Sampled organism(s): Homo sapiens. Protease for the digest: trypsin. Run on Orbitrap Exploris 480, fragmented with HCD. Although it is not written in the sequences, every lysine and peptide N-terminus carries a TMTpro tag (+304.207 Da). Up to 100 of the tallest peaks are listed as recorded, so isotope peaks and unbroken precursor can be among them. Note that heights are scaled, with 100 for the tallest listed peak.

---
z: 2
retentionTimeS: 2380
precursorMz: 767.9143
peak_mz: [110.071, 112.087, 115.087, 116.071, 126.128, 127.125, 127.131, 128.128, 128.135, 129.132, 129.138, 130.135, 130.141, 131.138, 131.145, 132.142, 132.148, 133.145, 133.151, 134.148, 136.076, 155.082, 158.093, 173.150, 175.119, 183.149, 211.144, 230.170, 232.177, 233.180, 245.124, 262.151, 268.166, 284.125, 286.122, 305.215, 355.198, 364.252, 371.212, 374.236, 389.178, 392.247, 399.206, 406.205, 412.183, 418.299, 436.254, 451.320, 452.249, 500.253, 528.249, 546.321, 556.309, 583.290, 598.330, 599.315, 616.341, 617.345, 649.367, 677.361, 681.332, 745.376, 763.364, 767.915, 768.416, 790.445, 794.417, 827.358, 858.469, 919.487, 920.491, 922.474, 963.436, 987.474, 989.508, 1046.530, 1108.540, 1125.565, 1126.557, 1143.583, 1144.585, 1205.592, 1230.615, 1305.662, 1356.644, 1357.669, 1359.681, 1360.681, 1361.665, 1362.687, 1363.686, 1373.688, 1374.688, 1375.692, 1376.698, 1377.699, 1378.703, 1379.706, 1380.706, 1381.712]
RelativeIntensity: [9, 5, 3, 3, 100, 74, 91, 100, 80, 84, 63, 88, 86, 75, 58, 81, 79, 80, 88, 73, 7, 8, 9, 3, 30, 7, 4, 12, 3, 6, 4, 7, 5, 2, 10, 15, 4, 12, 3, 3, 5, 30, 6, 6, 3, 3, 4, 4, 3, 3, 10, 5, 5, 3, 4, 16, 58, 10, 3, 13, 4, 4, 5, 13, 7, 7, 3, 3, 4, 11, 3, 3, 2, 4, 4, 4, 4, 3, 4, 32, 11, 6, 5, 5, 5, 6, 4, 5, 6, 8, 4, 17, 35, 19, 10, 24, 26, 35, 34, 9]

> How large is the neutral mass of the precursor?
By the relation M = (m/z − 1.00728) × 2, M is 1533.814 Da.

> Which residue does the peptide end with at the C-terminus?
Arginine, i.e. R.

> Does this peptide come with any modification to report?
Nope.

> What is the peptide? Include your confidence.
SPGMLEPLGSSR
Certainty: confident
Close rivals: none found

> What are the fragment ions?
reporter (128.128), reporter (126.128), reporter (127.131), reporter (133.151), reporter (130.135), reporter (130.141), reporter (129.132), reporter (132.142), reporter (128.135), reporter (133.145), reporter (132.148), reporter (131.138), reporter (127.125), reporter (134.148), reporter (129.138), reporter (131.145), y(6) (616.341), y(11) (1143.583), y(1) (175.119), b(1) (392.247), y(6)-NH3 (599.315), intact tag (305.215), b(4) (677.361), prec++ (767.915), a(1) (364.252), y(11) isotope (1144.585), b(6) (919.487), PGMLE internal (528.249), PGM internal (286.122), y(6) isotope (617.345), y(1)-NH3 (158.093), y(2) (262.151), prec++ isotope (768.416), b(5) (790.445), y(4) (406.205), PGML internal (399.206), PLG internal (268.166), y(4)-NH3 (389.178), imm R-NH3 (112.087), b(3) (546.321), PLGS internal (355.198), y(6)-H2O (598.330), y(8) (858.469), y(11)-NH3 (1126.557), y(2)-NH3 (245.124), y(10) (1046.530), y(9) (989.508), a(4) (649.367), b(6) isotope (920.491), y(11)-H2O (1125.565)